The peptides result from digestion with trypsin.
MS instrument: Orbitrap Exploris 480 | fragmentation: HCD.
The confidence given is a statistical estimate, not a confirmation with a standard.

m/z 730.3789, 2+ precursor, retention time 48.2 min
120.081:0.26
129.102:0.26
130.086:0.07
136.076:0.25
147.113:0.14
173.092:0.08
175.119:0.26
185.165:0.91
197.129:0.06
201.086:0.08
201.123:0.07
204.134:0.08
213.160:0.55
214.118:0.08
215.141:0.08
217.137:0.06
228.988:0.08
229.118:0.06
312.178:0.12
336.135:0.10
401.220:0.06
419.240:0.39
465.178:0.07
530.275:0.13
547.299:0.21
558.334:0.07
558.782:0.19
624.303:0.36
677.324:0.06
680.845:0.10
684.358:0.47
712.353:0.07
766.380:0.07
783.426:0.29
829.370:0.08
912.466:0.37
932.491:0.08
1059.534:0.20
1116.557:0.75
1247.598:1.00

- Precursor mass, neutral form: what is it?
  The m/z less the proton mass (1.00728), all multiplied by 2, is 1458.743 Da.

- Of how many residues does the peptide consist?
  It has 12 residues.

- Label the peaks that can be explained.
  175.119 y1 +R, 419.240 y3 +PF, 547.299 y4 +Q, 684.358 y5 +H, 783.426 y6 +V, 912.466 y7 +E, 1059.534 y8 +F, 530.275 y8^2, 1116.557 y9 +G, 558.782 y9^2, 1247.598 y10 +M, 624.303 y10^2, 680.845 y11^2 +I, 213.160 b2 +VI, 401.220 b4 +MG, 185.165 a2, 201.123 EV-CO internal, 229.118 EV internal, 336.135 MGF internal, 465.178 MGFE internal, 120.081 imm F

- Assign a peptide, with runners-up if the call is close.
  VIMGFEVHQPFR
Conf.: very strong, 99%